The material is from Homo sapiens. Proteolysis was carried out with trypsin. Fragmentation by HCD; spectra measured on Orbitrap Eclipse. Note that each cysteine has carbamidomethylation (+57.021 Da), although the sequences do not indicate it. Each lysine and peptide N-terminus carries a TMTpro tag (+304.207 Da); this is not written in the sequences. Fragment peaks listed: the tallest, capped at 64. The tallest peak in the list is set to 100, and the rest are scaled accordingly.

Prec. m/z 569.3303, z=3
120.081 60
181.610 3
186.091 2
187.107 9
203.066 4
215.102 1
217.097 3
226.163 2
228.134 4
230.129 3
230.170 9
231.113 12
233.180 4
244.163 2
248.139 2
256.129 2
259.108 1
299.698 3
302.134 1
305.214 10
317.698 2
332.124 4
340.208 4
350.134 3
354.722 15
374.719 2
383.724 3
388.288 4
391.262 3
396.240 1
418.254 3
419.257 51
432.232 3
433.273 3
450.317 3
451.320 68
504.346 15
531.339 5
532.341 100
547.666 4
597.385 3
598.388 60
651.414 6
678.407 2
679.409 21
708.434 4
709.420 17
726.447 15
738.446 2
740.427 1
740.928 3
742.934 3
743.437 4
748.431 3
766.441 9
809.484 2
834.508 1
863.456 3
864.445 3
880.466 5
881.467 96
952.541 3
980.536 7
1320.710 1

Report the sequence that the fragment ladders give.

The precursor ion at m/z 569.3303 carries charge 3+, so its neutral mass is 1704.969 Da.

Start at 19.018 (water plus a proton) and follow the y series from the C-terminus:
y1 451.320: +432.302 = K(+304.21)
y2 598.388: +147.068 = F
y3 726.447: +128.059 = Q
Gap from the last y ion to MH+: 979.53 = a gap, left open

Here is the b series, read from the N-terminus and starting from a proton (1.007):
b1 419.257: +418.250 = N with the terminal +304.21
b2 532.341: +113.084 = L/I
b3 679.409: +147.068 = F
b4 766.441: +87.032 = S
b5 881.467: +115.026 = D
b6 980.536: +99.069 = V
Last b ion to MH+ minus water: 707.43 = a gap, left open

So the match is NLFSDVQFK, and its mass works out to 1704.970 Da. The mass differences alone cannot distinguish L from I.

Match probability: 99%
Marked peaks: 451.320 is y_1; 226.163 is y_1++; 598.388 is y_2; 299.698 is y_2++; 726.447 is y_3; 419.257 is b_1; 532.341 is b_2; 679.409 is b_3; 766.441 is b_4; 881.467 is b_5; 980.536 is b_6; 708.434 is y_3-H2O; 709.420 is y_3-NH3; 748.431 is b_4-H2O; 863.456 is b_5-H2O; 864.445 is b_5-NH3; 391.262 is a_1; 504.346 is a_2; 651.414 is a_3; 738.446 is a_4; 952.541 is a_6; 187.107 is internal DV-CO; 203.066 is internal SD; 215.102 is internal DV; 228.134 is internal VQ; 302.134 is internal SDV; 332.124 is internal FSD-H2O; 350.134 is internal FSD; 120.081 is immonium F; 305.214 is cleaved tag